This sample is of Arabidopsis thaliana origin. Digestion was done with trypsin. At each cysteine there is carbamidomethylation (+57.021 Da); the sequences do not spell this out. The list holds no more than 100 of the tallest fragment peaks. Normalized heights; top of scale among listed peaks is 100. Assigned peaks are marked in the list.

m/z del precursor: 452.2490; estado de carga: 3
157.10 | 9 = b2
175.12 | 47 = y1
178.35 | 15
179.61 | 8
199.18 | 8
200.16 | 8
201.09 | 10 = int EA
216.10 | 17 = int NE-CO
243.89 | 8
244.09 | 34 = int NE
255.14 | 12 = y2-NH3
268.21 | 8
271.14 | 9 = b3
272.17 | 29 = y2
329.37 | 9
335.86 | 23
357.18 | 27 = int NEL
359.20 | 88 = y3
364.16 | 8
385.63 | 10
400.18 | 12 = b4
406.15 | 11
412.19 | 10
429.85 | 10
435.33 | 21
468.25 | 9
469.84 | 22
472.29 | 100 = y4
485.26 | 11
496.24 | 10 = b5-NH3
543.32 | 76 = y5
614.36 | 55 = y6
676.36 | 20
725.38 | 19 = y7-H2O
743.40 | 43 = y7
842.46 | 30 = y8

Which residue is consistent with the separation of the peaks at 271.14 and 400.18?
The interval measures 129.04 and matches glutamate (E), residue mass 129.04.

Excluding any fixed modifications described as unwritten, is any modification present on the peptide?
No, nothing to report.

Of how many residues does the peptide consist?
13 amino acid residues.

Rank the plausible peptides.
{"GVNELVEAALSPR": "99%"}

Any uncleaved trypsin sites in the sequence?
There are none.

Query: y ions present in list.
y1, y2, y3, y4, y5, y6, y7 and y8.